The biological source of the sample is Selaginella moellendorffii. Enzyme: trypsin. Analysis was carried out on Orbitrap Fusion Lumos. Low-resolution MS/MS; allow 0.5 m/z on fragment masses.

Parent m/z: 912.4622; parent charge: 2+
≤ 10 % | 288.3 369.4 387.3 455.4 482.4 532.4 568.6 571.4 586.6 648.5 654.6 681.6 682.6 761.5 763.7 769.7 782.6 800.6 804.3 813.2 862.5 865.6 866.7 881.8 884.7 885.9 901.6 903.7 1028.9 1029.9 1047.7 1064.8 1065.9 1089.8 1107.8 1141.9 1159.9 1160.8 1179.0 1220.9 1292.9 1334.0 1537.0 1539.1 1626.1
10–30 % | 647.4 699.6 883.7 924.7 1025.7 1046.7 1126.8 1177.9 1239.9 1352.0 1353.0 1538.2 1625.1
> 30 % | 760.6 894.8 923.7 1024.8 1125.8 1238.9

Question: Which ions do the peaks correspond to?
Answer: y2 +LR (288.3); y4 +ED (532.4); y5 +D (647.4); y6 +L (760.6); y7 +Y (923.7); y8 +T (1024.8); y9 +T (1125.8); y10 +L (1238.9); y11 +L (1352.0); y12 +W (1538.2); y12(2+) (769.7); y13 +S (1625.1); y13(2+) (813.2); b5 (586.6); b6 +L (699.6); b7 +T (800.6); b8 +T (901.6); b9 +Y (1064.8); b10 +L (1177.9); b11 +D (1292.9); b13 +ED (1537.0); y9-H2O (1107.8); y10-H2O (1220.9); y11-H2O (1334.0); y13-H2O(2+) (804.3); b4-H2O (455.4); b5-H2O (568.6); b6-H2O (681.6); b7-H2O (782.6); b8-H2O (883.7); b9-H2O (1046.7); b10-H2O (1159.9); precursor-H2O(2+) (903.7); y5+i (648.5); y6+i (761.5); y7+i (924.7); y8+i (1025.7); b9+i (1065.9); y9+i (1126.8); b10+i (1179.0); y10+i (1239.9); y11+i (1353.0); y12+i (1539.1); y13+i (1626.1)

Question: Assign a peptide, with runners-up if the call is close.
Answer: AQSWLLTTYLDEDLR (99%)

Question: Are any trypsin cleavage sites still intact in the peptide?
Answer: None.